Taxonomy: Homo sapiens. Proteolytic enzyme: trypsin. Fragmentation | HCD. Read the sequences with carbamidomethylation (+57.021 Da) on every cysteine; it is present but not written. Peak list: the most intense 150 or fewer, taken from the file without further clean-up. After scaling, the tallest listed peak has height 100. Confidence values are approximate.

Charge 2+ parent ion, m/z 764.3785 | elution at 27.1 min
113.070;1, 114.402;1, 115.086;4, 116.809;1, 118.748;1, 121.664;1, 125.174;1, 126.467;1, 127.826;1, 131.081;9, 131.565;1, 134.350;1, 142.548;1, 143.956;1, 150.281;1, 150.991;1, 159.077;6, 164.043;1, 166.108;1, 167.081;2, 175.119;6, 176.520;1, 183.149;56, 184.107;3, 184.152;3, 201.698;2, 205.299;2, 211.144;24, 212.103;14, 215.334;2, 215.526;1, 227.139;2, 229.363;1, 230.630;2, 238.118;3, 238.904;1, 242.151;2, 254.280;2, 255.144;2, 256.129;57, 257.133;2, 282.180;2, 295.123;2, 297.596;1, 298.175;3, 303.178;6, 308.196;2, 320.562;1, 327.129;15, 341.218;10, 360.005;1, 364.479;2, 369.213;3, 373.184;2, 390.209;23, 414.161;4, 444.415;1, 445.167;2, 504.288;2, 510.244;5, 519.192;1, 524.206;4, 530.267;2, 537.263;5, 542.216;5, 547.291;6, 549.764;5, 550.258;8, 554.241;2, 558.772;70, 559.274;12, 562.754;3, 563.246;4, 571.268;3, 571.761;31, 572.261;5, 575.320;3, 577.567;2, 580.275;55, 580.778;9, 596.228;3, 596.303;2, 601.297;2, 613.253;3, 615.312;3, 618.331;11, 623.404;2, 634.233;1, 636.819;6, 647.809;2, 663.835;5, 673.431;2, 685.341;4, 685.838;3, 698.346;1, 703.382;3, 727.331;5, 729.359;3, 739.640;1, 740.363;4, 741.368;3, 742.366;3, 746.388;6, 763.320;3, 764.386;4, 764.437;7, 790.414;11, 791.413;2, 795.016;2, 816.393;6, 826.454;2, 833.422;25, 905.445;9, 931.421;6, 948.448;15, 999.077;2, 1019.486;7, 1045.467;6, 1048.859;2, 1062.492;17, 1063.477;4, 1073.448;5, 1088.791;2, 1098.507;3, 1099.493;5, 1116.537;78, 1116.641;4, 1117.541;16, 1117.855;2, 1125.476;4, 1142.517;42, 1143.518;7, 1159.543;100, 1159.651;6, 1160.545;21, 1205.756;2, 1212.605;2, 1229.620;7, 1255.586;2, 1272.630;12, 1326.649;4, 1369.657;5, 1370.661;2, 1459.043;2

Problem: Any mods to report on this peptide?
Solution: Yes, it carries citrullination on R11.

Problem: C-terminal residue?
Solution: R (arginine).

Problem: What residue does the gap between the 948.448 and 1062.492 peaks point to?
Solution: The residue matching the gap of 114.044 is asparagine (N), residue mass 114.043.

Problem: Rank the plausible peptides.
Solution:
1. SAPLPNDSQAR(cit)SGAR 0.99

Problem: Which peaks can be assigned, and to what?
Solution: 175.119 -> y1; 303.178 -> y3; 390.209 -> y4; 547.291 -> y5; 618.331 -> y6; 746.388 -> y7; 833.422 -> y8; 948.448 -> y9; 1062.492 -> y10; 1159.543 -> y11; 580.275 -> y11^2; 1272.630 -> y12; 636.819 -> y12^2; 685.341 -> y13^2; 159.077 -> b2; 256.129 -> b3; 369.213 -> b4; 373.184 -> y4-NH3; 530.267 -> y5-NH3; 729.359 -> y7-NH3; 816.393 -> y8-NH3; 931.421 -> y9-NH3; 1045.467 -> y10-NH3; 1142.517 -> y11-NH3; 571.268 -> y11-H2O^2; 571.761 -> y11-NH3^2; 238.118 -> b3-H2O; 131.081 -> a2; 341.218 -> a4; 183.149 -> int. PL-CO; 184.107 -> int. PN-CO; 211.144 -> int. PL; 212.103 -> int. PN; 282.180 -> int. APL; 308.196 -> int. PLP; 327.129 -> int. PND; 414.161 -> int. PNDS; 445.167 -> int. NDSQ; 537.263 -> int. PLPND; 542.216 -> int. PNDSQ; 613.253 -> int. PNDSQA; 184.152 -> int. PL-CO 13C; 257.133 -> b3 13C; 572.261 -> y11-NH3^2 13C; 580.778 -> y11^2 13C; 685.838 -> y13^2 13C; 1143.518 -> y11-NH3 13C; 1160.545 -> y11 13C